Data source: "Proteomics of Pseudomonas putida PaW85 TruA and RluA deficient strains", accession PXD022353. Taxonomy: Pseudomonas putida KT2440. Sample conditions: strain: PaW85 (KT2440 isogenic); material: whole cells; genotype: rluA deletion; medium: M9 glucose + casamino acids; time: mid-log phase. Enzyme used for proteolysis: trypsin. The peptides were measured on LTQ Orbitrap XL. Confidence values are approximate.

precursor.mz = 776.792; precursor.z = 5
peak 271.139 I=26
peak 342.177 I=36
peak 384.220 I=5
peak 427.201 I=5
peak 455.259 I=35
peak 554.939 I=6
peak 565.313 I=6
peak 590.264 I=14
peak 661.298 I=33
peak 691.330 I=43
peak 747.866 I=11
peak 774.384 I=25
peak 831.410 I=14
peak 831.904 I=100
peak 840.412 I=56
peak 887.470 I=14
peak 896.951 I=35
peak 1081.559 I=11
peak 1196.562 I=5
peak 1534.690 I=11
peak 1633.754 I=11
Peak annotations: 831.90 -> y15-NH3++, 840.41 -> y15++, 691.33 -> y12++, 342.18 -> y8+++, 455.26 -> b5, 896.95 -> y16++, 661.30 -> y5, 271.14 -> internal AAQ, 774.38 -> y6, 887.47 -> y7, 831.41 -> y15-H2O++, 590.26 -> y4, 1081.56 -> y9, 747.87 -> y13++, 1196.56 -> y10, 427.20 -> y3, 384.22 -> b4
Top hit: IAAQAPDVDDAEDLKAFFAVIQGLNADGHLLAYHDR (tentative) or LAAQAPDVDDAEDLKAFFAVIQGLNADGHLLAYHDR (tentative)
I/L variants: identical fragment masses.
Observed mass: 3878.924 Da